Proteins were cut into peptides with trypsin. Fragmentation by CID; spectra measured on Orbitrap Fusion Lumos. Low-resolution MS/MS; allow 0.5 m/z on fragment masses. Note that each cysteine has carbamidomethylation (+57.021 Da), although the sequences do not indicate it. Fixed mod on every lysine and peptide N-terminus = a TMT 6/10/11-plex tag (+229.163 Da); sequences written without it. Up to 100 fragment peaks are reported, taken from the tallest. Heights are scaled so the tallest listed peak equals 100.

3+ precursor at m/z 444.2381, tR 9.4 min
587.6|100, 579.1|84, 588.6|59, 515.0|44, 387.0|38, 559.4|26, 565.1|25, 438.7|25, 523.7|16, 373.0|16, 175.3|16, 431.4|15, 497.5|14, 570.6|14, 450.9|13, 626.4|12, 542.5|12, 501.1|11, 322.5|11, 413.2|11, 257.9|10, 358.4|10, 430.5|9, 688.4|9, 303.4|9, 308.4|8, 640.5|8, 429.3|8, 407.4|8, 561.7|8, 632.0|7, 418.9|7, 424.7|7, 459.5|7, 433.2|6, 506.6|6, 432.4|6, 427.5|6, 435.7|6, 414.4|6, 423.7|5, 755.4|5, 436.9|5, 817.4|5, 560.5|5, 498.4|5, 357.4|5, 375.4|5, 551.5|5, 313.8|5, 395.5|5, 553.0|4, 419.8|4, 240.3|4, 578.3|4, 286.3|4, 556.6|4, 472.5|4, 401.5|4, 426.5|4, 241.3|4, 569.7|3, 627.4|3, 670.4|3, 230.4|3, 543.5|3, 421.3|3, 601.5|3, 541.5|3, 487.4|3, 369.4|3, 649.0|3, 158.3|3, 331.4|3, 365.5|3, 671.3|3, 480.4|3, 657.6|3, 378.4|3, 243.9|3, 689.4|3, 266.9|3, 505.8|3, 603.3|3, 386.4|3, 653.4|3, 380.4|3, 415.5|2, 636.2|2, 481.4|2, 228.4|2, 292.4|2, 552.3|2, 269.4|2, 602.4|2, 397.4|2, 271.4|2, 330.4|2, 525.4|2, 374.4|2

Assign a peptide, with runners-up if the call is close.
1. QREEQQQR	99%

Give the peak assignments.
175.3 y1+ | 303.4 y2+ | 431.4 y3+ | 559.4 y4+ | 688.4 y5+ | 817.4 y6+ | 358.4 b1+ | 257.9 b2++ | 322.5 b3++ | 387.0 b4++ | 450.9 b5++ | 515.0 b6++ | 579.1 b7++ | 497.5 b2-NH3+ | 626.4 b3-NH3+ | 330.4 a1+ | 438.7 precursor-H2O+++ | 432.4 y3+ iso1 | 498.4 b2-NH3+ iso1 | 560.5 y4+ iso1 | 627.4 b3-NH3+ iso1 | 689.4 y5+ iso1

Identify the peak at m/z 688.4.
m/z 688.4, ion y5+, the last 5 residues (EQQQR), charge 1+.

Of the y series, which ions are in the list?
y1, y2, y3, y4, y5 and y6.

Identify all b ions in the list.
b1, b2, b3, b4, b5, b6 and b7.

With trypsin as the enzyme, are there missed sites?
Missed after R2; count 1.